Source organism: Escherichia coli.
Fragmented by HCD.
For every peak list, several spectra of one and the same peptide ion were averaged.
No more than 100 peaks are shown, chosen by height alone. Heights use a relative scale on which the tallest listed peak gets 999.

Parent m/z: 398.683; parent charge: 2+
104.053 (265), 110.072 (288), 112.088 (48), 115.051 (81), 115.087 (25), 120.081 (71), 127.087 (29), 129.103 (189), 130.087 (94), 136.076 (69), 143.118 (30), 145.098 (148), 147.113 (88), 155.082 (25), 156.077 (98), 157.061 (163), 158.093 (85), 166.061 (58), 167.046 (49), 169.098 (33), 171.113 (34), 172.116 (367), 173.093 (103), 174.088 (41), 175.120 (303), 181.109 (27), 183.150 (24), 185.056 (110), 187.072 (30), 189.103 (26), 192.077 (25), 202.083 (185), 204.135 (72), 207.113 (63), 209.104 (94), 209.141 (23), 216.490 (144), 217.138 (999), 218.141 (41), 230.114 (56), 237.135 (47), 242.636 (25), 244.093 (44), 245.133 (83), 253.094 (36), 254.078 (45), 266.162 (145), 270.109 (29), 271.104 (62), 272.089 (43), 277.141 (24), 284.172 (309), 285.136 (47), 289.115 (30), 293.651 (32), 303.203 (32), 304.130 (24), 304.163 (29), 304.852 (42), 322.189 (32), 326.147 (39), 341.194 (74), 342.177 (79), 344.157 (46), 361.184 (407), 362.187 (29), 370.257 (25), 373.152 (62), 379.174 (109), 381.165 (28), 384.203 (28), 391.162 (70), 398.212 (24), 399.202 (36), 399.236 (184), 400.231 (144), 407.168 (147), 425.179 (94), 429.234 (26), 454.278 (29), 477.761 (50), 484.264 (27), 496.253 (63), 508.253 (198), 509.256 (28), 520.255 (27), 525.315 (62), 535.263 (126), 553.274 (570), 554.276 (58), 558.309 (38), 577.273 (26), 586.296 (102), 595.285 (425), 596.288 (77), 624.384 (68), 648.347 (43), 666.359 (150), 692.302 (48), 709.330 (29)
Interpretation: SNSFGER (firm)
PTMs: none | Chemical formula: C32H49N11O13 | Calculated mass: 795.3511 Da | Backbone bonds with an ion: 6 of 6 | Stretches of unproven order: none
Annotation:
ion	m/z
y5	595.285
y3	361.184
y1	175.120
y4	508.253
b2	202.083
b2-NH3	185.056
y1-NH3	158.093
y5 isotope	596.288
Imm-F	120.081
b3-H2O	271.104
Imm-R-NH3	112.088
y6-NH3	692.302
y3-NH3	344.157
b3-NH3	272.089
a2	174.088
b3	289.115
y3 isotope	362.187
y2	304.163
y6	709.330
y4 isotope	509.256
y5-H2O	577.273